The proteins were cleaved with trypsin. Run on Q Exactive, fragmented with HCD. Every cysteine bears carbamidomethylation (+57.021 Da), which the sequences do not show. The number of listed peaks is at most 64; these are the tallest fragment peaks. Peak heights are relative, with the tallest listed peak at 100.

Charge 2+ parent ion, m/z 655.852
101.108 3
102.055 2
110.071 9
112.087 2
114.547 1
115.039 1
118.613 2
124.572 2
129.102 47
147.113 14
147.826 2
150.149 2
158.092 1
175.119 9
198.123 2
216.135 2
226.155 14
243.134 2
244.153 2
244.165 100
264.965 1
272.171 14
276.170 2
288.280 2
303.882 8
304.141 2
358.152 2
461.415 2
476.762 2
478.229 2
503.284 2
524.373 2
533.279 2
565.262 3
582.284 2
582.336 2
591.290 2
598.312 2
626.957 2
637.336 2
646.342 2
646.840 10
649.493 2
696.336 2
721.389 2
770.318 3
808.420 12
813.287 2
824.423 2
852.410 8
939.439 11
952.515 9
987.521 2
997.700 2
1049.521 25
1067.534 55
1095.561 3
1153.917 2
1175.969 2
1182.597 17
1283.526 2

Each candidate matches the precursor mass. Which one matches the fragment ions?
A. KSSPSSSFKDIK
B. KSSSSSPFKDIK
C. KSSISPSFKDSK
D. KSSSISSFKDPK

D, that is, KSSSISSFKDPK. The number of matched b and y ions is 4 for A, 4 for B, 6 for C and 12 for D.

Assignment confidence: confident, 99%
Peaks accounted for: y(1) 147.113, y(2) 244.165, y(6) 721.389, y(7) 808.420, y(10) 1095.561, y(11) 1182.597, b(2) 216.135, b(5) 503.284, b(8) 824.423, b(9) 952.515, b(9)++ 476.762, b(10) 1067.534, y(1)-H2O 129.102, y(2)-H2O 226.155, b(2)-H2O 198.123, b(10)-H2O 1049.521, a(1) 101.108, precursor-H2O++ 646.840, internal FK 276.170, internal SFKD 478.229